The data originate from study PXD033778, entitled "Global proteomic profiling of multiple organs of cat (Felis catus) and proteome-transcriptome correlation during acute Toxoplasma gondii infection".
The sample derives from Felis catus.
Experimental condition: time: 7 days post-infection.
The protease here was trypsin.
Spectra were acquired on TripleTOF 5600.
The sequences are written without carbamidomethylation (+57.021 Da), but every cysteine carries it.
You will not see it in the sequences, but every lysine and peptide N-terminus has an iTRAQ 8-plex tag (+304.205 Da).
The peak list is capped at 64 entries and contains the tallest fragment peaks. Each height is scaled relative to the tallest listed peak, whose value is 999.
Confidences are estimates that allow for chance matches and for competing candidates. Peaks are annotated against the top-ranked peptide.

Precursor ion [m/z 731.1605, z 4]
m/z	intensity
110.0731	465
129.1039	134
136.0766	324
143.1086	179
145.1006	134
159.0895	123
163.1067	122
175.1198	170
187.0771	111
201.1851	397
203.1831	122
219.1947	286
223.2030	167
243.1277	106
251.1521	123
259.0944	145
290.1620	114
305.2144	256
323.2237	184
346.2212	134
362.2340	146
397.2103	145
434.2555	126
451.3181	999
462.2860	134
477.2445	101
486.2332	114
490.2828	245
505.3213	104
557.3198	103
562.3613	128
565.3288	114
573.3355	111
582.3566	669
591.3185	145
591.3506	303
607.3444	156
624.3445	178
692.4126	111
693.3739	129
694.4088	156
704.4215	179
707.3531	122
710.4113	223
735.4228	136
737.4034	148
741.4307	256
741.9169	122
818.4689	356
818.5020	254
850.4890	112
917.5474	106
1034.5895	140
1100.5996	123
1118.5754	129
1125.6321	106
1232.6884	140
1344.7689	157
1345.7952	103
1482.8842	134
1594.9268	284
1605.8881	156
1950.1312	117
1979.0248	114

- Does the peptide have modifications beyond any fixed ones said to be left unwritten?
  Nope.

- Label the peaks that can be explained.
  110.07 is immonium H; 305.21 is whole tag; 362.23 is b1; 451.32 is y1; 565.33 is y2-17; 573.34 is b3-18; 582.36 is y2; 591.35 is b3; 704.42 is b4; 710.41 is y3; 741.43 is b11(2+); 818.47 is b5; 917.55 is b6; 1100.60 is b8-18; 1344.77 is b10; 1594.93 is b12; 1950.13 is b16

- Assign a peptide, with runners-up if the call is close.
  GQTLNVNSLLHIIGQGDFQMK (secure)

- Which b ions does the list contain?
  b1, b3, b4, b5, b6, b10, b11, b12 and b16.